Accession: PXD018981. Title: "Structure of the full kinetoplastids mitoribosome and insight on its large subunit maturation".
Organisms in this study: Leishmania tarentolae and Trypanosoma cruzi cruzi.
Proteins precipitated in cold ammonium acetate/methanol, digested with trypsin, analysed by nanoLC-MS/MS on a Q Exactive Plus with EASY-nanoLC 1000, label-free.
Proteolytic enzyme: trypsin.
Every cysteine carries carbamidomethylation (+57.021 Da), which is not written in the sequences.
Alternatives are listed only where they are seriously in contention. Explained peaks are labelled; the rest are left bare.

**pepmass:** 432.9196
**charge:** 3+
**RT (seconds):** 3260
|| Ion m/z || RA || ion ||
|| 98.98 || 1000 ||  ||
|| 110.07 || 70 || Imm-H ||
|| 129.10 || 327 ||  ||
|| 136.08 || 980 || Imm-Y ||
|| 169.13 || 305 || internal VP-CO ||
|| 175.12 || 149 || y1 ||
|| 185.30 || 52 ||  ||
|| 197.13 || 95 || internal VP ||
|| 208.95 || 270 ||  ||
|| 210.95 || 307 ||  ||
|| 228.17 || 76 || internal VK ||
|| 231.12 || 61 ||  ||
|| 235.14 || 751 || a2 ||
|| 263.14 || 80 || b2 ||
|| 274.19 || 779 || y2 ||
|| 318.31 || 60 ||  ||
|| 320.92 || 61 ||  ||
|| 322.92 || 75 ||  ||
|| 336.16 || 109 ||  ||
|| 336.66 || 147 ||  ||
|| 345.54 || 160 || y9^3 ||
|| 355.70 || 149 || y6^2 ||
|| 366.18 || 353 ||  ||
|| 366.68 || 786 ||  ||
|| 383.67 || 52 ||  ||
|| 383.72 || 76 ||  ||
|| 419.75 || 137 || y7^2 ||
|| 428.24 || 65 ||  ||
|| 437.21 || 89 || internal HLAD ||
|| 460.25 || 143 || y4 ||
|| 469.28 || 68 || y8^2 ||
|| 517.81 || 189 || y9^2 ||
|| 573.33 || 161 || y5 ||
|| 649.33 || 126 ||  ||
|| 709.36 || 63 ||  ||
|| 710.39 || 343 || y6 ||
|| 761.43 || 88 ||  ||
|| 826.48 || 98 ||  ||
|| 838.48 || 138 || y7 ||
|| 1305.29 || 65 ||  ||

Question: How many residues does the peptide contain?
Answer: 11 amino acid residues.

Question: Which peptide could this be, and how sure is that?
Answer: YVPVKHLADVR (very high)